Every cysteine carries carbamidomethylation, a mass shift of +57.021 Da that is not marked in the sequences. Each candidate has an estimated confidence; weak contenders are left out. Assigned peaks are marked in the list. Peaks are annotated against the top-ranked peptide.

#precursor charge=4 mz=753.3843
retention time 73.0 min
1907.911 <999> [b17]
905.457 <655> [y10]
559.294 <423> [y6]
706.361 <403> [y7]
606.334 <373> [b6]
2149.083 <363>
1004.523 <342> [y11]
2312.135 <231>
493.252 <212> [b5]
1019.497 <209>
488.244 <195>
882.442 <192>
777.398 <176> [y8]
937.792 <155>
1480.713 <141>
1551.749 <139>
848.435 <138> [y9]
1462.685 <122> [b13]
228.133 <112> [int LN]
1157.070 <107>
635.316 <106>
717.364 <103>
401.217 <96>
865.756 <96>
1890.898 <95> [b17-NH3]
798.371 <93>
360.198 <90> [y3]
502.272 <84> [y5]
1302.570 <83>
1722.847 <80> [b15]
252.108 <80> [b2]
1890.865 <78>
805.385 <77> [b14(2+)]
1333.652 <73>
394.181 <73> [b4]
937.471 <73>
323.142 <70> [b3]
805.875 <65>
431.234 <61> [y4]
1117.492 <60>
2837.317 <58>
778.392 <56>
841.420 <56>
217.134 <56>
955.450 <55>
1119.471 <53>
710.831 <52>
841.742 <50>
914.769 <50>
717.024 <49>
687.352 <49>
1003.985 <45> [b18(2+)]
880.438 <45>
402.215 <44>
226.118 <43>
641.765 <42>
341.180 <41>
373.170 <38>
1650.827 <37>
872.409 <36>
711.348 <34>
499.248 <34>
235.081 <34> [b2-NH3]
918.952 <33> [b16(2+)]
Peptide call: NHAAVLPDCNKNQFLNAVVGAAFGAAGQR
Match probability: 0.99
Also possible: n/a
Monoisotopic mass: 3009.4992 Da; Precursor mass error: +3.0 ppm; Intensity explained: 57%; Backbone bonds with an ion: 19 of 28; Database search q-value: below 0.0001; Taxon: Sordaria macrospora; Residues the ladder does not order: N1-H2, P7-Q13, G27-R29

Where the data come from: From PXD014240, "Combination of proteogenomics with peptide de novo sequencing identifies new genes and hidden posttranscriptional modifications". Derived from Sordaria macrospora. Conditions of this sample: strain: R19027 (wild type); genotype: wild type; genome: PRJNA391581; material: mycelium; time: 7 days; medium: BMM liquid medium; method: trypsin digestion, pH 8. The digesting enzyme was trypsin.